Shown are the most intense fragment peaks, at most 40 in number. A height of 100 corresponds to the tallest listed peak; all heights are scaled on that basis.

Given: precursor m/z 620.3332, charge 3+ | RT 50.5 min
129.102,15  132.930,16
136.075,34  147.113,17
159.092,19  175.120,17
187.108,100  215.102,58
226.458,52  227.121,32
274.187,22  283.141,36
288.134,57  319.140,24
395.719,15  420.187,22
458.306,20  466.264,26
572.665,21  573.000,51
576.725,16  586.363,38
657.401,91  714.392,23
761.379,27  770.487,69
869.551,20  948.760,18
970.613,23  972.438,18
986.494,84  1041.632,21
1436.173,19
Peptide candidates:
#1 DVAGDGTTTATVLAQALVR (confidence 99%)
Calculated mass: 1857.9796 Da; Mass error: -1.0 ppm; Explained intensity: 44%; Backbone bonds with an ion: 10 of 18; Neutral mass: 1857.978 Da; Order taken from the database: D1-V2, A3-T9, A16-L17
Fragment annotation: y1 +R (175.12) | y2 +V (274.19) | y4 +AL (458.31) | y5 +Q (586.36) | y6 +A (657.40) | y7 +L (770.49) | y8 +V (869.55) | y9 +T (970.61) | y10 +A (1041.63) | b2 +DV (215.10) | b11-18 (972.44) | a2 (187.11)

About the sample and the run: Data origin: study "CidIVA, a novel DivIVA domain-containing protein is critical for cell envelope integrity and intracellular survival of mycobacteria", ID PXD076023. Sample conditions: organism: Mycobacterium smegmatis; material: cell lysate immunoprecipitate; treatment: anti-FLAG pull-down; time: 12 h growth. Digestion enzyme: trypsin. Spectra from orbitrap, fragmentation method HCD.